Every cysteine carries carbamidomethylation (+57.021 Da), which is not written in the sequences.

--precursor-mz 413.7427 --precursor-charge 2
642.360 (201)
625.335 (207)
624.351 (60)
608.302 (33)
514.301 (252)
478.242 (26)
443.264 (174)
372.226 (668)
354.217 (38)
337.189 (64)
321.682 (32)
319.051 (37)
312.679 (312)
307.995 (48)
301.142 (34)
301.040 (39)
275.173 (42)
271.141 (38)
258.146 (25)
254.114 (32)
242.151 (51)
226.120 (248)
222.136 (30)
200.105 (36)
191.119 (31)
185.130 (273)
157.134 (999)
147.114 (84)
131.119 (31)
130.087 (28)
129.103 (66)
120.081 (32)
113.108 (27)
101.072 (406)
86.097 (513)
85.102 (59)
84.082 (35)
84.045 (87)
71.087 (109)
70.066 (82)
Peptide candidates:
- ALQAAPQK	secure
Mods: none | Molecular formula: C36H63N11O11 | Monoisotopic mass: 825.4709 Da | Error: -0.0 ppm | Matched intensity: 83% | Bond coverage: 6 of 7 | Order taken from the database: A1-L2
Fragment ions: 70.066 immonium P | 84.045 immonium Q-NH3 | 84.082 immonium K-NH3 | 86.097 immonium L/I | 101.072 immonium Q | 129.103 y1-H2O | 130.087 y1-NH3 | 147.114 y1 | 157.134 a2 | 185.130 b2 | 200.105 int(QA) | 222.136 y4++ | 226.120 int(PQ) | 242.151 int(LQ) | 258.146 y2-NH3 | 271.141 int(QAA) | 275.173 y2 | 321.682 y6++ | 354.217 y3-H2O | 372.226 y3 | 443.264 y4 | 514.301 y5 | 625.335 y6-NH3 | 642.360 y6

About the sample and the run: The protein sample was treated with trypsin for digestion. Instrument: Q Exactive.